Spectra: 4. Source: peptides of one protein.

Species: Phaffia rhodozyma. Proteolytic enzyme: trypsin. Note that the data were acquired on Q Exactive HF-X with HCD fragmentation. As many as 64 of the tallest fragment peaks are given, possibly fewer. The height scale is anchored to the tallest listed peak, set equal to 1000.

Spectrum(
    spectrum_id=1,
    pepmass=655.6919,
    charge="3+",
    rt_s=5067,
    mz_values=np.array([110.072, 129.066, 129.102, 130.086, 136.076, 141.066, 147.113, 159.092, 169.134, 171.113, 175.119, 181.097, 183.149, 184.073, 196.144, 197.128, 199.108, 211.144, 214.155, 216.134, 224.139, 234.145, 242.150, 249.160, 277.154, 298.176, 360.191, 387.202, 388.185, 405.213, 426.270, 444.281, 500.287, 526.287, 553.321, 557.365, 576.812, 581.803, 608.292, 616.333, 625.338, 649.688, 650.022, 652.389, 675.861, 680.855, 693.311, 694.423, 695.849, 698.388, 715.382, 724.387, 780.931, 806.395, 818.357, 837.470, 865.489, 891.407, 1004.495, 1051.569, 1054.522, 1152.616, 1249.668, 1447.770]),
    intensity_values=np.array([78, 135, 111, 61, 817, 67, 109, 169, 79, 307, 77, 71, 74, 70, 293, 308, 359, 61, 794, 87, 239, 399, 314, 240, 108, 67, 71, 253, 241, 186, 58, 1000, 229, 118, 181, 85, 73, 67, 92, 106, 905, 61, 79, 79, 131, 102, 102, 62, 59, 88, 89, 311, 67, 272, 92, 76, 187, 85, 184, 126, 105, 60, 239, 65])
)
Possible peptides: {"QIYLPTPTWGNHIPISK": "near certain, 99%"}
Fragment assignments: y4 at 444.281; y11++ at 625.338; imm(Y) at 136.076; a2 at 214.155; y2 at 234.145; internal-PT at 199.108; b2 at 242.150; y13++ at 724.387; internal-PT-CO at 171.113; b3-H2O at 387.202; b3-NH3 at 388.185; internal-IY-CO at 249.160; y11 at 1249.668; b2-H2O at 224.139; b4-H2O at 500.287; y8 at 865.489; b3 at 405.213; imm(W) at 159.092; y12++ at 675.861; y9 at 1051.569; y9++ at 526.287; y1-H2O at 129.102; y1 at 147.113; internal-IY at 277.154; y11-H2O++ at 616.333; internal-PTWGNH at 693.311; y13-H2O++ at 715.382; b6-H2O at 698.388; y2-H2O at 216.134; y5 at 557.365; precursor-NH3+++ at 650.022; imm(H) at 110.072; internal-LP-CO at 183.149; y10++ at 576.812; internal-PT-H2O at 181.097; y14++ at 780.931; internal-PIS at 298.176; y13 at 1447.770; y6 at 694.423; y1-NH3 at 130.086; precursor-H2O+++ at 649.688; internal-LP at 211.144; y10 at 1152.616; b12-H2O++ at 695.849; y4-H2O at 426.270

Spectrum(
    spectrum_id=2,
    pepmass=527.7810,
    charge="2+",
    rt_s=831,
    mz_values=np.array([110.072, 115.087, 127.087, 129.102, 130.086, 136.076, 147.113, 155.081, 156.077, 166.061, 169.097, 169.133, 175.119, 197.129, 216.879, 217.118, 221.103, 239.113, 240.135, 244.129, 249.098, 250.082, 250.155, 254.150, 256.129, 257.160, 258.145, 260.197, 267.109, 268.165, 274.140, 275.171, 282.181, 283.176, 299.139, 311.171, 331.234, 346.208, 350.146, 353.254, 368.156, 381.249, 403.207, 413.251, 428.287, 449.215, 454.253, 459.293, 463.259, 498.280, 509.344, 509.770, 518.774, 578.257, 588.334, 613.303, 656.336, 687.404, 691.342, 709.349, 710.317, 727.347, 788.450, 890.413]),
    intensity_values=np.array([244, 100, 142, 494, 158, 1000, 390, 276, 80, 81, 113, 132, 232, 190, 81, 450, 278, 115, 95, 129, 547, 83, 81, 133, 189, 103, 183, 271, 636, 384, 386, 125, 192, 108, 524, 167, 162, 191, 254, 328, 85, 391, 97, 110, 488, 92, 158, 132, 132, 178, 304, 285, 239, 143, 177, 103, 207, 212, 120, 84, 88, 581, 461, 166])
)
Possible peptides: {"EHTVELAQK": "near certain, 99%"}
Fragment assignments: b2 at 267.109; b2-H2O at 249.098; y1-H2O at 129.102; y7 at 788.450; y1 at 147.113; b3-H2O at 350.146; imm(H) at 110.072; precursor-H2O++ at 518.774; y6 at 687.404; y3 at 346.208; y2-NH3 at 258.145; y5 at 588.334; y1-NH3 at 130.086; y8-H2O++ at 454.253; b5-H2O at 578.257; y4 at 459.293; y8++ at 463.259; y2 at 275.171; b6-H2O at 691.342; a2 at 239.113; y2-H2O at 257.160; b4-H2O at 449.215; b3 at 368.156; b6 at 709.349

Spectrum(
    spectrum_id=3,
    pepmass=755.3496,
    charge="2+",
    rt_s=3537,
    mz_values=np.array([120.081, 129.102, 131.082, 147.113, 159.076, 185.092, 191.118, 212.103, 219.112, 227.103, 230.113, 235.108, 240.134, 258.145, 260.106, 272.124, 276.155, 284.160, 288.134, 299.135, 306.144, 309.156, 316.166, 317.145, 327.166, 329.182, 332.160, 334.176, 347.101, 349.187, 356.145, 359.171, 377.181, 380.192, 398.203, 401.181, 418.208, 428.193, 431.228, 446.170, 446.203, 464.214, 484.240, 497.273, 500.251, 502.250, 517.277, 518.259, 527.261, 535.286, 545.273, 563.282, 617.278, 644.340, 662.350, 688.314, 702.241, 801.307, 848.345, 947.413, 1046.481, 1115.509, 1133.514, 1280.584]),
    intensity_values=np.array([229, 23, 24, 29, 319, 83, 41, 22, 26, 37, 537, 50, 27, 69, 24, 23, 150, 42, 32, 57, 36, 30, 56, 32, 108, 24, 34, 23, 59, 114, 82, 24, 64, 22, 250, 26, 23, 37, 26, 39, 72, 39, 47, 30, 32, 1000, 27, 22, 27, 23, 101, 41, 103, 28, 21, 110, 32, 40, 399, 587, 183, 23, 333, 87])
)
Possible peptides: {"TGAFSVVC(+57.02)ADPEEK": "near certain, 99%"}
Fragment assignments: y4 at 502.250; y8 at 947.413; b3 at 230.113; y7 at 848.345; y10 at 1133.514; b2 at 159.076; imm(F) at 120.081; y9 at 1046.481; y2 at 276.155; a4 at 349.187; y6 at 688.314; y5 at 617.278; b6-H2O at 545.273; y11 at 1280.584; internal-PEE at 356.145; b5-H2O at 446.203; y2-H2O at 258.145; b4 at 377.181; internal-C(+57.02)AD at 347.101; internal-FSV-H2O at 316.166; internal-FS at 235.108; y4-H2O at 484.240; internal-AF-CO at 191.118; b6 at 563.282; internal-VC(+57.02)AD at 446.170; b5 at 464.214; internal-PE at 227.103; internal-AFS at 306.144; internal-AFS-H2O at 288.134; y1 at 147.113; b7-H2O at 644.340; internal-AF at 219.112; a2 at 131.082; b4-H2O at 359.171; internal-VC(+57.02) at 260.106; internal-FSV at 334.176; a6 at 535.286; y10-H2O at 1115.509; y1-H2O at 129.102; b3-H2O at 212.103; b7 at 662.350

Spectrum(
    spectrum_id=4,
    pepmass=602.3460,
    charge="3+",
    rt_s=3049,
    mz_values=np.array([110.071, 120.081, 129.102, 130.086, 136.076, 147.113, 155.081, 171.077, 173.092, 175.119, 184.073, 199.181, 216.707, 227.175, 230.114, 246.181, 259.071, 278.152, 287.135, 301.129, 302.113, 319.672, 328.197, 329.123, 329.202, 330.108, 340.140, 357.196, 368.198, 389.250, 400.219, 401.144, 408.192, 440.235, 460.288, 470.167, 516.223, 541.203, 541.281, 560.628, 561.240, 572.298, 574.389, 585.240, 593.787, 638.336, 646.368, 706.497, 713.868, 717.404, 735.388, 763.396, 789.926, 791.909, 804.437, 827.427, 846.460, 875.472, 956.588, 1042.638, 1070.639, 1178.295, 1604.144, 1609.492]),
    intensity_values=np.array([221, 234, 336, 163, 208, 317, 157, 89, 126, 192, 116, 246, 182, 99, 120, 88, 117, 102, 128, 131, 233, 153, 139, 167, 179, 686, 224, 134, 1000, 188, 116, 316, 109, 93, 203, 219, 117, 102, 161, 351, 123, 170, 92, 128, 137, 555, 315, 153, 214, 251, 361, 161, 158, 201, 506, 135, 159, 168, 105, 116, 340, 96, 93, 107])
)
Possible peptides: {"IIIRPLYSNPPTHGAR": "near certain, 99%"}
Fragment assignments: y7++ at 368.198; y6 at 638.336; y7 at 735.388; b9 at 1070.639; a2 at 199.181; imm(H) at 110.071; imm(Y) at 136.076; y1 at 175.119; y5 at 541.281; y15++ at 846.460; y14++ at 789.926; y6++ at 319.672; b6 at 706.497; a9 at 1042.638; b8 at 956.588; b2 at 227.175; y4 at 440.235

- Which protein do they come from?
  aspartate transaminase (A0A0F7SQP0).

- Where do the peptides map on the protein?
  QIYLPTPTWGNHIPISK (146-162), TGAFSVVCADPEEK (280-293), IIIRPLYSNPPTHGAR (302-317), EHTVELAQK (381-389).

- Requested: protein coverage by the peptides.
  The covered part amounts to 56 of 425 residues (13%).